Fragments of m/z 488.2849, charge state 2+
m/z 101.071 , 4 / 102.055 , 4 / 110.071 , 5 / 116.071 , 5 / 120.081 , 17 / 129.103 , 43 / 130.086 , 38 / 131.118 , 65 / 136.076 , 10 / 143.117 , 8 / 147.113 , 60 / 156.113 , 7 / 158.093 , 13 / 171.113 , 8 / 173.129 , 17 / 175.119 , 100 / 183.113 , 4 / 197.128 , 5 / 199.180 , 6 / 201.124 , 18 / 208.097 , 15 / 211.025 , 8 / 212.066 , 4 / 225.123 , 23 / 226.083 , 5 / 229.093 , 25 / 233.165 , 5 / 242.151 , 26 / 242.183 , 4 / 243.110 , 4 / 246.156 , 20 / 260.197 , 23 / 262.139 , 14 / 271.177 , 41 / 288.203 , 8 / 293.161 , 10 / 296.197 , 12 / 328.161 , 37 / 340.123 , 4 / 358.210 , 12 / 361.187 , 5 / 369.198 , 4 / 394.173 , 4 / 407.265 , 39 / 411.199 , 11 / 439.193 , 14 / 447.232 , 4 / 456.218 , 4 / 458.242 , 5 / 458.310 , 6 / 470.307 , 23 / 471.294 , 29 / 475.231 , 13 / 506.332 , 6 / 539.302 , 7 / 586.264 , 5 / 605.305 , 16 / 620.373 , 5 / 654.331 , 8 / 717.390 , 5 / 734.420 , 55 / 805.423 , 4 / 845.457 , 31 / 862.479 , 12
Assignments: 147.113 -> y1 +K, 260.197 -> y2 +L, 407.265 -> y3 +F, 506.332 -> y4 +V, 620.373 -> y5 +N, 734.420 -> y6 +N, 862.479 -> y7 +Q, 242.151 -> b2 +LQ, 129.103 -> y1-18, 130.086 -> y1-17, 717.390 -> y6-17, 845.457 -> y7-17, 225.123 -> b2-17, 328.161 -> internal NNV, 361.187 -> internal NVF, 456.218 -> internal QNNV, 475.231 -> internal NNVF, 101.071 -> imm Q, 120.081 -> imm F
Proposed peptide: LQNNVFLK
Probability correct: 0.99
Mods: none
Elemental formula: C45H74N12O12
Precursor error: +0.3 ppm
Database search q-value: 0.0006
Source protein: Poly(glycerol-phosphate) alpha-glucosyltransferase (tagE, P13484)
Position in protein: 402-409
Protein's organism: Bacillus subtilis
Measured neutral mass: 974.555 Da

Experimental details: The sample was taken from Bacillus subtilis subsp. subtilis str. 168. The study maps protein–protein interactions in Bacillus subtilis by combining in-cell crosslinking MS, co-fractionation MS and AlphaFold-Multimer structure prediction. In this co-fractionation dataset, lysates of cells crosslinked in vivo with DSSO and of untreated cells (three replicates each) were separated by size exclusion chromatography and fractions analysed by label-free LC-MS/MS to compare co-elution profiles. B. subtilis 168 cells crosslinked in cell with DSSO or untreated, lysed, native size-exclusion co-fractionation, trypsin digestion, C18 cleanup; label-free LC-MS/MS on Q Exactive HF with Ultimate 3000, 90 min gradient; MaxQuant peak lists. The sample: strain: 168. Digestion: trypsin.